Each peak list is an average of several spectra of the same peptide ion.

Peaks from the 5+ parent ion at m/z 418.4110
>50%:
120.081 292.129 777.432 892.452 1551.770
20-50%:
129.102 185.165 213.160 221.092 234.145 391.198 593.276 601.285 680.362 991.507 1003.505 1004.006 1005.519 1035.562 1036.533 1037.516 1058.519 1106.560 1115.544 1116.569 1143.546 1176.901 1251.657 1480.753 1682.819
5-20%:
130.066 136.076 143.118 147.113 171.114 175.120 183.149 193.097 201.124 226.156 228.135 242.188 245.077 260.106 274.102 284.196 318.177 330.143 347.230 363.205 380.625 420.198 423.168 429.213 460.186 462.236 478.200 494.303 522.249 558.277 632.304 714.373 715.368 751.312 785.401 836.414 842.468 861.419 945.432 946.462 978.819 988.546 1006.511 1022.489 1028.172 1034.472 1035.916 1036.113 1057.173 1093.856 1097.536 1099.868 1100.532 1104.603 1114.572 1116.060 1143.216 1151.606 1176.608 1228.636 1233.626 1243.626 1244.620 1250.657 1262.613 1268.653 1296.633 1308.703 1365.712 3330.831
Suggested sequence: GYAVM(ox)ANGGFLVDPWFISK, 0.99
Elemental formula: C99H142N22O26S
Calculated monoisotopic mass: 2087.0186 Da
Matched intensity: 34%
Cleavages seen: 15 of 18
Taxon: Escherichia coli
Peak identities: [(292.129, "b3"), (777.432, "y6"), (892.452, "y7"), (120.081, "imm F"), (129.102, "y1-H2O"), (680.362, "y5"), (391.198, "b4"), (221.092, "b2"), (991.507, "y8"), (1251.657, "y10"), (234.145, "y2"), (1308.703, "y11"), (136.076, "imm Y"), (1365.712, "y12"), (363.205, "a4"), (1104.603, "y9"), (193.097, "a2"), (347.230, "y3"), (1097.536, "b11"), (494.303, "y4"), (318.177, "GFL internal"), (147.113, "y1")]

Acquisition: Sample source (organism): Escherichia coli. MS2 fragmentation method: HCD.